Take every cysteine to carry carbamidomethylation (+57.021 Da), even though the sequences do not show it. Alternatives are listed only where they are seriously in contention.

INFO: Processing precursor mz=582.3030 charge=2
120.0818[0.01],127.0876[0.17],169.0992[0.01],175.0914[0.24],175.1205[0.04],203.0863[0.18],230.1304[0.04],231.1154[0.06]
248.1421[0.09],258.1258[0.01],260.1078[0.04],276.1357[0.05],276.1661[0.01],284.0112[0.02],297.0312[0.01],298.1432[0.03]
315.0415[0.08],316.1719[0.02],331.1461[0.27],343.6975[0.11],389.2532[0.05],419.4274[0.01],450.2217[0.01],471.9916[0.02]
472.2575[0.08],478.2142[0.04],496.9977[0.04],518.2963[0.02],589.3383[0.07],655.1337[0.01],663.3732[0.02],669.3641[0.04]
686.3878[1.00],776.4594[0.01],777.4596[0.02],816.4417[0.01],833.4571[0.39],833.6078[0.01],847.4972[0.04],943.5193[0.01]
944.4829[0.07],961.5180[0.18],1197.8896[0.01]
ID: AMQFPAELTR - very high, 99%
Elemental formula: C51H82N14O15S; Calculated mass: 1162.5805 Da; Precursor mass error: +9.4 ppm; Explained intensity: 83%; Cleavages seen: 8 of 9; Source protein: Adhesion G-protein coupled receptor G5 (ADGRG5, Q8IZF4); Protein positions: 110-119; Neutral mass: 1162.591 Da; Order taken from the database: A1-M2
Identified fragments:
immonium F 120.0818
internal-PA 169.0992
a2+ 175.0914
y1+ 175.1205
b2+ 203.0863
internal-QF-CO 248.1421
internal-MQ 260.1078
internal-QF 276.1357
y2+ 276.1661
internal-PAE 298.1432
b3+ 331.1461
y6++ 343.6975
y3+ 389.2532
a4+ 450.2217
y8-H2O++ 472.2575
b4+ 478.2142
y4+ 518.2963
y5+ 589.3383
y6-NH3+ 669.3641
y6+ 686.3878
y7+ 833.4571
y8-NH3+ 944.4829
y8+ 961.5180

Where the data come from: Organism: Homo sapiens. MS/MS fragmentation: HCD.